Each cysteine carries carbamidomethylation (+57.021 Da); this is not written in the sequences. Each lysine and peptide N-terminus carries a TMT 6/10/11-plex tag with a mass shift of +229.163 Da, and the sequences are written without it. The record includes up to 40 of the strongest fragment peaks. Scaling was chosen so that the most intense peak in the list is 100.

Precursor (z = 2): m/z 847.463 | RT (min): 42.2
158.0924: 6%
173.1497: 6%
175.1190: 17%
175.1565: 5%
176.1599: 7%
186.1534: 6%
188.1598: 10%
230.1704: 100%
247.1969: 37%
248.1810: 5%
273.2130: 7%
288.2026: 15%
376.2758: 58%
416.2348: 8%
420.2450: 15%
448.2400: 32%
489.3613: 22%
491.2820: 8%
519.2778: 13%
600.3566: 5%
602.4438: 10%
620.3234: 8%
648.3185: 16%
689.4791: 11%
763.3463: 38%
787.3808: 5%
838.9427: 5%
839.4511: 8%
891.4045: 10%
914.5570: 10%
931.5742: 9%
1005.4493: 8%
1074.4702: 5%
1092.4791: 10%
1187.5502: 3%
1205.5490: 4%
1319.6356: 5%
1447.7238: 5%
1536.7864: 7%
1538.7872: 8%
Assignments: y1 376.2758; y2 489.3613; y3 602.4438; y4 689.4791; y6 931.5742; b1 448.2400; b2 519.2778; b3 648.3185; b4 763.3463; b5 891.4045; b6 1005.4493; b7 1092.4791; y6-NH3 914.5570; b7-H2O 1074.4702; b8-H2O 1187.5502; a1 420.2450; a2 491.2820; a3 620.3234; prec-NH3^2+ 838.9427; cleaved tag 230.1704; prec-NH3^2+ iso1 839.4511
What it could be:
1) W(+31.99)AEDQNSLLK | 90%
Molecular formula: C69[13C]8H122N16[15N]2O24
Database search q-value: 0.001
From protein: E3 SUMO-protein ligase RanBP2 (Ranbp2, Q9ERU9)
Species: Mus musculus
Neutral mass: 1692.911 Da

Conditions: Sample organism: Mus musculus. The protease here was trypsin. Instrument: Q Exactive, HCD.